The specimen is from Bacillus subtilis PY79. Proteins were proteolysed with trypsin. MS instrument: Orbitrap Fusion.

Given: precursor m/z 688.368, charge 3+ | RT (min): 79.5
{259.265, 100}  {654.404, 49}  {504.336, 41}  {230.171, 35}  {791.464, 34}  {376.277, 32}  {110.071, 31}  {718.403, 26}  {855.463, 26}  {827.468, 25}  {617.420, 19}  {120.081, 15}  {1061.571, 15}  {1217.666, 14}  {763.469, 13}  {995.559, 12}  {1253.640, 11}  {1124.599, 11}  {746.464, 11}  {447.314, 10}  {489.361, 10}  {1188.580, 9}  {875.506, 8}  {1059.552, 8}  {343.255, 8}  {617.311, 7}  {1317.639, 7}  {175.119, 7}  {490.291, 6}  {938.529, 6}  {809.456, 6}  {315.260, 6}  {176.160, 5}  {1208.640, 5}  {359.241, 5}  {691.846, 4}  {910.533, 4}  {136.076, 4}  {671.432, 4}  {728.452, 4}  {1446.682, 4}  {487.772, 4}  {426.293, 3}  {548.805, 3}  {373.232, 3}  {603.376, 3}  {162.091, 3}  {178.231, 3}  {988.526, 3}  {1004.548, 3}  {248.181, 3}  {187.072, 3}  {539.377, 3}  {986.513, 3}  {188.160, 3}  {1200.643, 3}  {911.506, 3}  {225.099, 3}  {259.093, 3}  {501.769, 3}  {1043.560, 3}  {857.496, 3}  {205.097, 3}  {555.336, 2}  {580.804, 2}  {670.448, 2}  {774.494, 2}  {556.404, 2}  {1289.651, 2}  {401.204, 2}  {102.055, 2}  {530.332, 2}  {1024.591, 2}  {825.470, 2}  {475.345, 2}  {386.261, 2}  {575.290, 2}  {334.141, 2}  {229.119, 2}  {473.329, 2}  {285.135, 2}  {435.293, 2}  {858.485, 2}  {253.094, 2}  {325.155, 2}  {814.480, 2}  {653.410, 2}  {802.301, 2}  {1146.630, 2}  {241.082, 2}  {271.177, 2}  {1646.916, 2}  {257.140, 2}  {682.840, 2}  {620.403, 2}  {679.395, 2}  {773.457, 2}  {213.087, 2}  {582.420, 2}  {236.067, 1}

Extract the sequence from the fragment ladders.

The precursor, m/z 688.368 with charge state 3+, has neutral mass 2062.082 Da.

Take water plus a proton (19.018) as the start and read the y series from the C-terminus:
y1 376.277: +357.259 = K(+229.16)
y2 447.314: +71.037 = A
y3 504.336: +57.022 = G
y4 617.420: +113.084 = L/I
y5 746.464: +129.044 = E
y6 875.506: +129.042 = E
y7 1004.548: +129.042 = E
y8 1061.571: +57.023 = G
y9 1208.640: +147.069 = F
Gap from the last y ion to MH+: 854.45 = residues not identified by this step

Reading from the N-terminal end, the b series starts at a proton (1.007):
b1 343.255: +342.248 = L/I with the terminal +229.16
b2 490.291: +147.036 = M(+15.99)
b3 603.376: +113.085 = L/I
b4 718.403: +115.027 = D
b5 855.463: +137.060 = H
b7 1059.552: +204.089 = a gap that fits F + G (order open)
b9 1317.639: +258.087 = perhaps E + E
b10 1446.682: +129.043 = E

Match = (+229.16)-LM(+15.99)LDHFGEEELGAK(+229.16), mass (calc.) = 2062.081 Da. The masses do not tell L from I, so that choice is not read from the ladders.

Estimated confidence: 0.99
Annotation: {"y1 +K(+229.16)": 376.277, "y2 +A": 447.314, "y3 +G": 504.336, "y4 +L": 617.420, "y5 +E": 746.464, "y6 +E": 875.506, "y7 +E": 1004.548, "y8 +G": 1061.571, "y9 +F": 1208.640, "b1 +(+229.16)-L": 343.255, "b2 +M(+15.99)": 490.291, "b3 +L": 603.376, "b4 +D": 718.403, "b5 +H": 855.463, "b6(2+) +F": 501.769, "b7 +G": 1059.552, "b9 +EE": 1317.639, "b10 +E": 1446.682, "y5-H2O": 728.452, "y6-H2O": 857.496, "y6-NH3": 858.485, "y8-H2O": 1043.560, "b2-CH4SO": 426.293, "b3-CH4SO": 539.377, "b4-CH4SO": 654.404, "b5-CH4SO": 791.464, "b6-CH4SO": 938.529, "b7-CH4SO": 995.559, "b8-CH4SO": 1124.599, "b9-CH4SO": 1253.640, "a1": 315.260, "a5": 827.468, "a9": 1289.651, "internal FGE": 334.141, "imm(E)": 102.055, "imm(H)": 110.071, "imm(F)": 120.081, "whole tag": 230.171}